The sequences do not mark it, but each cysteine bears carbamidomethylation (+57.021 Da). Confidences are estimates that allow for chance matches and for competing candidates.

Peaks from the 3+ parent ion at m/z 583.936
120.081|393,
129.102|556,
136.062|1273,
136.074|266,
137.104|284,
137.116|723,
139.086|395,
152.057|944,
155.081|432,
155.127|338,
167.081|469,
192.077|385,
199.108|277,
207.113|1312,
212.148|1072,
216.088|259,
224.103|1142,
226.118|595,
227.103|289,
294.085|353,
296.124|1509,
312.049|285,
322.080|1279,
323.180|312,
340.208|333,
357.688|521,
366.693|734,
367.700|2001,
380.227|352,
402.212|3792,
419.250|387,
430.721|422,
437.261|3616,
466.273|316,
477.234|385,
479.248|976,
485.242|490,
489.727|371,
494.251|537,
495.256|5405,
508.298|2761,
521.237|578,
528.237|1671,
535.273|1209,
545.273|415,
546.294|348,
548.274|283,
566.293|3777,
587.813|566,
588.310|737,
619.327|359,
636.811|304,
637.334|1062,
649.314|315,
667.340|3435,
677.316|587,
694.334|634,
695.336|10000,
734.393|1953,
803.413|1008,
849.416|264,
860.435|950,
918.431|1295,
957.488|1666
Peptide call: R[Label:13C(6)15N(4)]VNDAEPGS[Phospho]PEAPQGK[Label:13C(6)15N(2)]
P(correct): 99%
Elemental formula: C56[13C]12H111N16[15N]6O29P; Monoisotopic mass: 1748.7850 Da; Matched intensity: 73%; Cleavages seen: 12 of 15; Source protein: ATP-dependent RNA helicase DDX51 (DDX51, Q8N8A6); Taxon: Homo sapiens; Measured neutral mass: 1748.786 Da
Annotation:
  695.336 b6
  495.256 b4
  402.212 y8-H3PO4++
  566.293 b5
  437.261 y4
  667.340 a6
  508.298 y5
  367.700 y7++
  734.393 y7
  528.237 y10++
  957.488 y10-H3PO4
  918.431 b9-H3PO4
  322.080 PGS[Phospho] internal
  212.148 y2
  637.334 y6
  803.413 y8-H3PO4
  479.248 y10-H3PO4++
  860.435 y9-H3PO4
  137.116 y1-H2O
  226.118 PQ internal
  155.081 PG internal
  430.721 y9-H3PO4++
  419.250 y4-H2O
  619.327 y6-H2O
  380.227 b3
  155.127 y1
  340.208 y3
  323.180 y3-NH3
  227.103 EP internal
  199.108 EP-CO internal
  849.416 b8

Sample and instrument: Taxonomy: Homo sapiens. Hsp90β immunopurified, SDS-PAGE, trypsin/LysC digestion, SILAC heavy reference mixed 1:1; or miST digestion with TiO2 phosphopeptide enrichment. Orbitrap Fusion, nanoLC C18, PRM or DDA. Source instrument: Orbitrap Fusion.